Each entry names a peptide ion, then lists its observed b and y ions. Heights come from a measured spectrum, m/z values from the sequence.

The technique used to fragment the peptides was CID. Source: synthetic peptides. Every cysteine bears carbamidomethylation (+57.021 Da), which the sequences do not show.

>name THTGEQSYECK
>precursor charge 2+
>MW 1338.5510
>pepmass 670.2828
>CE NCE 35
239.1139: 45 <b2> | 307.1435: 15 <y2> | 340.1616: 14 <b3> | 371.1617: 2 <b7++> | 436.1860: 6 <y3> |
452.6934: 1 <b8++> | 500.7057: 2 <y8++> | 517.2147: 1 <b9++> | 526.2256: 5 <b5> | 551.2295: 2 <y9++> |
597.2300: 4 <b10++> | 599.2494: 9 <y4> | 619.7590: 21 <y10++> | 654.2842: 11 <b6> | 686.2814: 12 <y5> |
741.3162: 3 <b7> | 814.3400: 10 <y6> | 904.3795: 5 <b8> | 943.3826: 4 <y7> | 1000.4041: 45 <y8> |
1033.4221: 21 <b9> | 1101.4517: 100 <y9> | 1193.4528: 7 <b10>
$$$$

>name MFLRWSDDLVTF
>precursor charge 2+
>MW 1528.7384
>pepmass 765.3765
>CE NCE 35
267.1339: 25 <y2> | 366.2024: 4 <y3> | 548.3013: 4 <b4> | 582.7789: 14 <b9++> | 594.3134: 2 <y5> |
626.3220: 7 <y10++> | 632.3132: 35 <b10++> | 682.8370: 88 <b11++> | 699.8563: 4 <y11++> | 709.3403: 16 <y6> |
734.3807: 9 <b5> | 821.4127: 5 <b6> | 936.4396: 4 <b7> | 982.4517: 4 <y8> | 1051.4666: 5 <b8> |
1164.5507: 21 <b9> | 1251.6368: 2 <y10> | 1263.6190: 100 <b10> | 1364.6667: 2 <b11>
$$$$

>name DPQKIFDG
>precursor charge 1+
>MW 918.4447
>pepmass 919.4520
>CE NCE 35
341.1456: 1 <b3> | 469.2405: 9 <b4> | 579.3137: 8 <y5> | 582.3246: 25 <b5> | 707.3723: 6 <y6> |
729.3930: 36 <b6> | 804.4250: 100 <y7> | 844.4199: 42 <b7>
$$$$

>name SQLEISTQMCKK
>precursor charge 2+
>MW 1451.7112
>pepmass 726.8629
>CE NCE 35
216.0979: 11 <b2> | 275.2078: 9 <y2> | 329.1819: 18 <b3> | 398.1962: 2 <y6++> | 435.2384: 15 <y3> |
441.7122: 28 <y7++> | 458.2245: 30 <b4> | 498.2543: 8 <y8++> | 562.7756: 19 <y9++> | 566.2789: 20 <y4> |
571.3086: 10 <b5> | 619.3176: 78 <y10++> | 658.3406: 3 <b6> | 683.3469: 15 <y11++> | 694.3375: 32 <y5> |
759.3883: 1 <b7> | 795.3851: 24 <y6> | 882.4172: 100 <y7> | 887.4469: 9 <b8> | 995.5012: 73 <y8> |
1018.4874: 6 <b9> | 1124.5438: 53 <y9> | 1178.5181: 2 <b10> | 1237.6279: 31 <y10> | 1306.6130: 5 <b11>
$$$$

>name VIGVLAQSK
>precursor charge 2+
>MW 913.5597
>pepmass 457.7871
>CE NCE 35
147.1128: 2 <y1> | 213.1598: 27 <b2> | 234.1448: 2 <y2> | 270.1812: 5 <b3> | 351.7109: 1 <y7++> |
362.2034: 4 <y3> | 369.2496: 16 <b4> | 408.2529: 4 <y8++> | 433.2405: 14 <y4> | 482.3337: 8 <b5> |
546.3246: 32 <y5> | 553.3708: 3 <b6> | 645.3930: 3 <y6> | 681.4294: 2 <b7> | 702.4145: 100 <y7> |
768.4614: 2 <b8> | 815.4985: 2 <y8>
$$$$

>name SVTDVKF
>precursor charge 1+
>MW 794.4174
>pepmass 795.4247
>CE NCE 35
288.1554: 10 <b3> | 294.1812: 59 <y2> | 393.2496: 46 <y3> | 403.1823: 66 <b4> | 502.2508: 100 <b5> |
508.2766: 12 <y4> | 609.3243: 34 <y5> | 630.3457: 32 <b6> | 708.3926: 3 <y6>
$$$$

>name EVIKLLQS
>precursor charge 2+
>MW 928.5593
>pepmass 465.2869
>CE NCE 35
229.1183: 23 <b2> | 234.1084: 100 <y2> | 292.1943: 15 <b5++> | 294.6894: 15 <y5++> | 342.2024: 12 <b3> |
347.1925: 31 <y3> | 351.2314: 23 <y6++> | 412.7657: 65 <b7++> | 583.3813: 4 <b5> | 588.3715: 81 <y5> |
696.4655: 23 <b6> | 701.4556: 54 <y6> | 824.5240: 12 <b7>
$$$$

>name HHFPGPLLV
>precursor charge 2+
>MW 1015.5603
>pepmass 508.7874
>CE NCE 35
231.1703: 4 <y2> | 275.1251: 3 <b2> | 337.1639: 2 <b6++> | 393.7059: 33 <b7++> | 422.1935: 4 <b3> |
441.3072: 3 <y4> | 450.2480: 100 <b8++> | 576.2678: 1 <b5> | 595.3813: 7 <y6> | 742.4498: 3 <y7> |
786.4045: 11 <b7> | 899.4886: 1 <b8>
$$$$

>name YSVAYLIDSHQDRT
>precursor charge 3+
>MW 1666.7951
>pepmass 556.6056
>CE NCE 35
251.1026: 9 <b2> | 350.1711: 3 <b3> | 372.1752: 6 <y6++> | 421.2082: 5 <b4> | 429.6887: 6 <y7++> |
486.2307: 9 <y8++> | 519.2521: 5 <y4> | 542.7727: 15 <y9++> | 584.2715: 1 <b5> | 624.3044: 26 <y10++> |
659.8229: 73 <y11++> | 696.8251: 2 <b12++> | 697.3555: 2 <b6> | 709.3572: 100 <y12++> | 743.3431: 3 <y6> |
752.8732: 31 <y13++> | 774.8757: 17 <b13++> | 858.3701: 2 <y7>
$$$$

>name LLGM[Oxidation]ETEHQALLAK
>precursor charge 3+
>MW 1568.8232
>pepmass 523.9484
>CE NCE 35
227.1754: 9 <b2> | 505.7851: 2 <y9++> | 570.3064: 2 <y10++> | 643.4138: 3 <y6> | 672.3348: 100 <y12++> |
728.8768: 26 <y13++>
$$$$

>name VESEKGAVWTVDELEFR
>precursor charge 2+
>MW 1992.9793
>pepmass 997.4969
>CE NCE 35
322.1874: 8 <y2> | 400.7111: 2 <b8++> | 445.1929: 4 <b4> | 451.2299: 5 <y3> | 493.7507: 1 <b9++> |
504.7535: 1 <y8++> | 564.3140: 7 <y4> | 573.2878: 9 <b5> | 597.7931: 1 <y9++> | 630.3093: 9 <b6> |
651.3223: 1 <b12++> | 682.8459: 2 <y11++> | 693.3566: 36 <y5> | 701.3464: 15 <b7> | 711.3566: 3 <y12++> |
715.8436: 2 <b13++> | 772.3856: 5 <b14++> | 775.4041: 29 <y13++> | 800.4149: 32 <b8> | 808.3835: 23 <y6> |
836.9069: 2 <b15++> | 839.9254: 9 <y14++> | 883.4414: 43 <y15++> | 907.4520: 16 <y7> | 910.4411: 1 <b16++> |
947.9627: 11 <y16++> | 986.4942: 17 <b9> | 1008.4996: 36 <y8> | 1087.5419: 5 <b10> | 1186.6102: 8 <b11> |
1194.5790: 100 <y9> | 1293.6473: 35 <y10> | 1301.6372: 21 <b12> | 1364.6844: 18 <y11> | 1421.7059: 71 <y12> |
1430.6798: 4 <b13> | 1543.7639: 5 <b14> | 1549.8009: 7 <y13> | 1672.8065: 7 <b15> | 1765.8755: 2 <y15> |
1819.8749: 2 <b16>
$$$$

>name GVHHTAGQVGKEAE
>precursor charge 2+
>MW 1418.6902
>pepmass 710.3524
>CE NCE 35
219.0975: 3 <y2> | 294.1561: 3 <b3> | 380.6954: 4 <y7++> | 409.2061: 1 <y8++> | 431.2150: 3 <b4> |
444.2278: 2 <b9++> | 476.2351: 1 <y4> | 532.2626: 3 <b5> | 533.2566: 6 <y5> | 536.7859: 3 <b11++> |
563.7780: 8 <y11++> | 601.3073: 49 <b12++> | 603.2997: 4 <b6> | 632.3250: 16 <y6> | 636.8258: 100 <b13++> |
660.3212: 7 <b7> | 681.8417: 5 <y13++> | 760.3835: 2 <y7> | 788.3798: 5 <b8> | 817.4050: 2 <y8> |
887.4482: 12 <b9> | 888.4421: 12 <y9> | 944.4697: 3 <b10> | 989.4898: 7 <y10> | 1072.5647: 6 <b11> |
1126.5487: 6 <y11> | 1201.6073: 7 <b12> | 1272.6444: 1 <b13>
$$$$

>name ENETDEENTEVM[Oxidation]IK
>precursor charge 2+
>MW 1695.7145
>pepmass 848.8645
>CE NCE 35
244.0928: 2 <b2> | 260.1969: 9 <y2> | 373.1354: 8 <b3> | 407.2323: 82 <y3> | 474.1831: 5 <b4> |
506.3007: 71 <y4> | 554.7632: 12 <y9++> | 589.2100: 14 <b5> | 635.3433: 62 <y5> | 662.8005: 15 <y11++> |
718.2526: 26 <b6> | 727.3218: 15 <y12++> | 736.3909: 58 <y6> | 784.3433: 17 <y13++> | 961.3381: 20 <b8> |
979.4765: 100 <y8> | 1062.3859: 9 <b9> | 1108.5190: 67 <y9> | 1191.4283: 20 <b10> | 1223.5460: 62 <y10> |
1290.4968: 29 <b11> | 1324.5936: 52 <y11> | 1437.5322: 12 <b12> | 1453.6362: 12 <y12> | 1550.6163: 17 <b13>
$$$$